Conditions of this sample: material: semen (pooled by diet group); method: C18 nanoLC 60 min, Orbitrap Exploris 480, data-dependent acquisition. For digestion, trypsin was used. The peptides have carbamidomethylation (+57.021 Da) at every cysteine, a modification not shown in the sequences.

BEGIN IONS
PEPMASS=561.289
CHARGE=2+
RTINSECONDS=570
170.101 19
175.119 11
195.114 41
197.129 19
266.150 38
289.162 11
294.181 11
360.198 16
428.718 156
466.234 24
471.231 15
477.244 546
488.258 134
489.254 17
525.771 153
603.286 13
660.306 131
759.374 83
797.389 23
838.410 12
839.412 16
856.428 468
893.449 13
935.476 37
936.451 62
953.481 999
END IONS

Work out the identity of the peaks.
175.119 is y1, 289.162 is y3, 360.198 is y4, 488.258 is y5, 603.286 is y6, 660.306 is y7, 759.374 is y8, 856.428 is y9, 428.718 is y9^2+, 953.481 is y10, 477.244 is y10^2+, 525.771 is y11^2+, 266.150 is b3, 471.231 is y5-17, 838.410 is y9-18, 935.476 is y10-18, 936.451 is y10-17, 195.114 is int. PP, 197.129 is int. PV, 294.181 is int. PPV

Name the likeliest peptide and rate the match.
* APPPVGDQAGGR [99%]

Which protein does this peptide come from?
Double-headed protease inhibitor, submandibular gland (LOC101672856, A0A8U0SRW8, Mustela putorius), residues 40 to 51; number of other genes with the same peptide: 1.